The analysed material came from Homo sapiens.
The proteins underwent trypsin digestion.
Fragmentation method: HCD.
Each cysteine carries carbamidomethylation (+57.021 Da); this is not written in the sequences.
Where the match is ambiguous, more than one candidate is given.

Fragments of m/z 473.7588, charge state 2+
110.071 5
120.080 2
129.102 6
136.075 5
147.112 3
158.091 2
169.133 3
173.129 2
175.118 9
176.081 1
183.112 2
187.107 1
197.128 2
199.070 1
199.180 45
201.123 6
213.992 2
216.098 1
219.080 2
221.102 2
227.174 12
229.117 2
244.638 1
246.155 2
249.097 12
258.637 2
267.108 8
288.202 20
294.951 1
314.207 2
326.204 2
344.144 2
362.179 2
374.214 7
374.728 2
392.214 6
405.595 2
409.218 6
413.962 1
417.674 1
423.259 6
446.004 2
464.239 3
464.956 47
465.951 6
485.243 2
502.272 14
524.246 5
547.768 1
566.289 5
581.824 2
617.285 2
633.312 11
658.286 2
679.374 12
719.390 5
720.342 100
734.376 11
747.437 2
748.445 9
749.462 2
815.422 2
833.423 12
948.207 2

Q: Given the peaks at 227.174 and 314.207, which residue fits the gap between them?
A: The step is 87.033; serine (S) has residue mass 87.032 and matches it.

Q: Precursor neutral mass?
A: 945.503 Da, i.e. (m/z − 1.00728) × 2.

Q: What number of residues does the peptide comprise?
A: 8 amino acid residues.

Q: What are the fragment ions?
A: 175.12: y1+, 246.16: y2+, 374.21: y3+, 502.27: y4+, 633.31: y5+, 720.34: y6+, 833.42: y7+, 227.17: b2+, 314.21: b3+, 158.09: y1-NH3+, 485.24: y4-NH3+, 815.42: y7-H2O+, 199.18: a2+, 173.13: internal-LS-CO, 183.11: internal-LS-H2O, 201.12: internal-LS, 219.08: internal-SM

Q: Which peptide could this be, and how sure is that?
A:
1. LLSMQQAR: 0.99